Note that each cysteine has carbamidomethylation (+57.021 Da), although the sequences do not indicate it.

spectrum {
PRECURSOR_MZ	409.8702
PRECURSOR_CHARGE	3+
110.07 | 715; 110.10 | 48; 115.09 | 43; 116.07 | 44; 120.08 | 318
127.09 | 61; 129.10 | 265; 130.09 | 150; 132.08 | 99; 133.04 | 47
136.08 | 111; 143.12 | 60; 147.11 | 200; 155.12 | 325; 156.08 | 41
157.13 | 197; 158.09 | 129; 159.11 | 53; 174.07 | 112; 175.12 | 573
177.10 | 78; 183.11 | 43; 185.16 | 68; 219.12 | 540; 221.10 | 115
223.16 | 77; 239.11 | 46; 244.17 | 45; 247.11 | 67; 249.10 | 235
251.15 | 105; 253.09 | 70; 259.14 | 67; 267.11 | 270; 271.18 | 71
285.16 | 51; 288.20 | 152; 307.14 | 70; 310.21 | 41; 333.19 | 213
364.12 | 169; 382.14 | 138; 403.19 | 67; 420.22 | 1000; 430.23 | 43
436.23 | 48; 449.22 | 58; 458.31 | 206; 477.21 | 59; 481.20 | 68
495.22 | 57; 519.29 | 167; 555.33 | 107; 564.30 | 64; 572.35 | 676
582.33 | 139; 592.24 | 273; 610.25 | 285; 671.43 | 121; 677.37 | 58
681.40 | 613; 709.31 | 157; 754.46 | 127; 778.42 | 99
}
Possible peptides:
  EHDLDVVSGTR [confident]
Chemical formula: C50H82N16O20
Monoisotopic mass: 1226.5891 Da
Explained intensity: 44%
Source protein: Dolichol-phosphate mannosyltransferase subunit 1 (LOC118277127, A0A2H1V4Q7)
Location: 126-136
Taxon: Spodoptera frugiperda
Measured neutral mass: 1226.589 Da
Order taken from the database: E1-H2, G9-T10
Marked peaks: y1 (175.12) | y3 (333.19) | y4 (420.22) | y5 (519.29) | b2 (267.11) | b3 (382.14) | b4 (495.22) | b5 (610.25) | b6 (709.31) | y1-NH3 (158.09) | y2-NH3 (259.14) | y4-NH3 (403.19) | b2-H2O (249.10) | b3-H2O (364.12) | b4-H2O (477.21) | b5-H2O (592.24) | a2 (239.11) | int HD (253.09) | int HDLD (481.20) | immonium H (110.07)

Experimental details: Species listed for the study: Spodoptera frugiperda and Trichoplusia ni. Sample details: strain: Sf21; material: cells; extract: tryptic peptides, high pH reversed-phase prefractionated; method: MaxQuant Andromeda peak list, HCD FTMS. Proteins were cut into peptides with trypsin. Note that fragments of known charge are reported as if singly charged.